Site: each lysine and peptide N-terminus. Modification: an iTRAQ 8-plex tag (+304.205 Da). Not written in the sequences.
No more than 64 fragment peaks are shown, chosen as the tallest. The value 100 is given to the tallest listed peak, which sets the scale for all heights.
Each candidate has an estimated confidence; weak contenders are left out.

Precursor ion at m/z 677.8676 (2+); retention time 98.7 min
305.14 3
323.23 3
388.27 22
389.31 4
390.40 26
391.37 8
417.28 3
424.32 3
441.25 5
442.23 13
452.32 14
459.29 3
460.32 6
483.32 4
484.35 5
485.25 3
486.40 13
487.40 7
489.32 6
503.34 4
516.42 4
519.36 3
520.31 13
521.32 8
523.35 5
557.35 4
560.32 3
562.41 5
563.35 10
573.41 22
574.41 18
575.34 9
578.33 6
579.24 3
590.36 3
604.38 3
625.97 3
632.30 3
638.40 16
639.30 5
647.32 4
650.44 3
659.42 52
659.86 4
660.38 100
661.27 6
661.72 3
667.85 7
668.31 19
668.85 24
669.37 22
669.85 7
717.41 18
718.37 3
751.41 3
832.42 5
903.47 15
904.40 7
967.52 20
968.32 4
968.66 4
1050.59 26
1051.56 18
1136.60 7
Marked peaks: 388.27 y4, 503.34 y5 +D, 604.38 y6 +T, 717.41 y7 +L, 832.42 y8 +D, 903.47 y9 +A, 452.32 b1 +F, 523.35 b2 +A, 638.40 b3 +D, 751.41 b4 +L, 967.52 b6 +TD, 424.32 a1, 668.85 precursor-H2O++, 389.31 y4 iso1, 639.30 b3 iso1, 718.37 y7 iso1, 904.40 y9 iso1, 968.32 b6 iso1
Peptide: FADLTDAAAR, 0.99
PTMs: only the fixed ones; Molecular formula: C52[13C]7H95N16[15N]O19; Calculated monoisotopic mass: 1353.7195 Da; Error: +0.8 ppm; Explained intensity: 26%; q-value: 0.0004; Taxon: Homo sapiens; Measured neutral mass: 1353.721 Da

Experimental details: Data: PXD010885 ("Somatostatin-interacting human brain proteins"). organism=Homo sapiens. Affinity capture interactome study identifying human brain proteins that bind somatostatin. Biotinylated SST28, SST14 and a truncated control peptide (SST14Δ7–10) were used as baits on streptavidin beads with frontal lobe extracts from three non-dementia brains; eluates were iTRAQ 8-plex labelled and pooled for relative quantitation. Recorded for this sample: material: brain frontal lobe extract; clinical group: non-dementia postmortem; extract: streptavidin affinity capture eluate with biotinylated somatostatin peptide baits; mixed baits: SST28, SST14, SST14Δ7–10 control. The peptides come from proteins digested with trypsin. The instrument was Orbitrap Fusion ETD, and the fragmentation method was CID. Expect fragment mass errors of up to 0.5 m/z.